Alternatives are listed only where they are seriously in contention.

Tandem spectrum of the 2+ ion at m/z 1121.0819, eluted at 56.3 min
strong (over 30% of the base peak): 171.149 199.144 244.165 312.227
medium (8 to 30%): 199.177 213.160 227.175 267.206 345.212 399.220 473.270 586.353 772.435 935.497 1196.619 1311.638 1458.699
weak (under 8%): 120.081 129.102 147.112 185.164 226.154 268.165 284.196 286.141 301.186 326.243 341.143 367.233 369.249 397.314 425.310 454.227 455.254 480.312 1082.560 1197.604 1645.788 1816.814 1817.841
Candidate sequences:
1. VVLLGDSVFDNFYWLQTPK, probability 99%
PTMs: none | Chemical formula: C108H157N23O29 | Mass error: -1.1 ppm | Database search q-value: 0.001 | From protein: SGNH hydrolase-type esterase domain-containing protein (PCOR1329_LOCUS46768, A0ABN9UCI3) | Stretches of unproven order: G5-V8
Peak identities:
120.08 F immonium
129.10 y1-H2O
147.11 y1
171.15 a2
185.16 int(VL-CO)
199.14 b2
213.16 int(VL)
226.15 y2-H2O
227.18 int(LL)
244.17 y2
284.20 int(LLG)
286.14 int(LGD)
312.23 b3
326.24 int(VLL)
345.21 y3
397.31 a4
399.22 int(LLGD)
425.31 b4
455.25 y4-H2O
473.27 y4
586.35 y5
772.44 y6
935.50 y7
1082.56 y8
1196.62 y9
1311.64 y10
1458.70 y11

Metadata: The sample was taken from Prorocentrum donghaiense. Experimental condition: material: cells (field phytoplankton); setting: coastal sea, dinoflagellate bloom area; extract: tryptic peptides, high-pH reversed-phase fraction. Enzymatic digestion was performed using trypsin. Spectra were acquired by HCD fragmentation; the instrument was Q Exactive HF.